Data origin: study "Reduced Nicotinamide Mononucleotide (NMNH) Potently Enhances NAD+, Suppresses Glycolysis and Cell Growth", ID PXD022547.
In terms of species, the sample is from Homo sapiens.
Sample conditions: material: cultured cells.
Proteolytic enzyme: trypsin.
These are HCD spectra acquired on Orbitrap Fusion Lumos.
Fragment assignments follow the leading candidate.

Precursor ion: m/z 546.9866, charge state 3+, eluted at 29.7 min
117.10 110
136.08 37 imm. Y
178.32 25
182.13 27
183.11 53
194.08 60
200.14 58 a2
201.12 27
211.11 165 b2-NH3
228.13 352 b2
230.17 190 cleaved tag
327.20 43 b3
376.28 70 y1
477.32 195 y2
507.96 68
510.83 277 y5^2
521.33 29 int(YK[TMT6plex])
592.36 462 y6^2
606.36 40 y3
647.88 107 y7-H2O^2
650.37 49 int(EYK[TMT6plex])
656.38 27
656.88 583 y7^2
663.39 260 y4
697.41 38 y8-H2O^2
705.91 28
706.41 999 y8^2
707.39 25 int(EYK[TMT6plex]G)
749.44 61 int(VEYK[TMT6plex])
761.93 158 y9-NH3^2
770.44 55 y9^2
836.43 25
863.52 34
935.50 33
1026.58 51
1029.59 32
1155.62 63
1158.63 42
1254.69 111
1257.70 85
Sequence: VQVEYK[TMT6plex]GETK[TMT6plex] (confident)
PTMs: a TMT 6/10/11-plex tag on K6 and a TMT 6/10/11-plex tag on K10
Calculated monoisotopic mass: 1637.9394 Da
Backbone bonds with an ion: 9 of 9
Measured neutral mass: 1637.938 Da
Residues the ladder does not order: none